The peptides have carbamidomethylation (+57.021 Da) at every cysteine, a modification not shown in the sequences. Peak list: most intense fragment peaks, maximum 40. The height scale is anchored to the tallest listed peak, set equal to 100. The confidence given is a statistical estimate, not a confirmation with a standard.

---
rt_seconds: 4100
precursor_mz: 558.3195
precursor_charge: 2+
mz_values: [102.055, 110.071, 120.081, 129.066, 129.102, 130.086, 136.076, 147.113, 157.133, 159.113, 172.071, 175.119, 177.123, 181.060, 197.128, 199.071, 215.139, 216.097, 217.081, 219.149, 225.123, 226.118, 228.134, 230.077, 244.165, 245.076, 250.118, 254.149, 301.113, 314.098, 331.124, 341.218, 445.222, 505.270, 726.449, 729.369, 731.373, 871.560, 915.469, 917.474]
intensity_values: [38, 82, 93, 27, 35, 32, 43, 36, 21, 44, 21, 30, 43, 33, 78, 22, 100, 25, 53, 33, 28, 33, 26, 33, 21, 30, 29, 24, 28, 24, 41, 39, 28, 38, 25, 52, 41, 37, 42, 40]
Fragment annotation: 147.11 is y1, 871.56 is y8, 245.08 is b2, 129.10 is y1-H2O, 130.09 is y1-NH3, 217.08 is a2, 102.06 is imm(E)
Proposed sequence: DEGTVQLLIK (60%)

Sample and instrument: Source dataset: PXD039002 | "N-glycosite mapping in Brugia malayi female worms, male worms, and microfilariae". Source species: Brugia malayi. Proteins were subjected to digestion with trypsin. MS instrument: Q Exactive | fragmentation: HCD.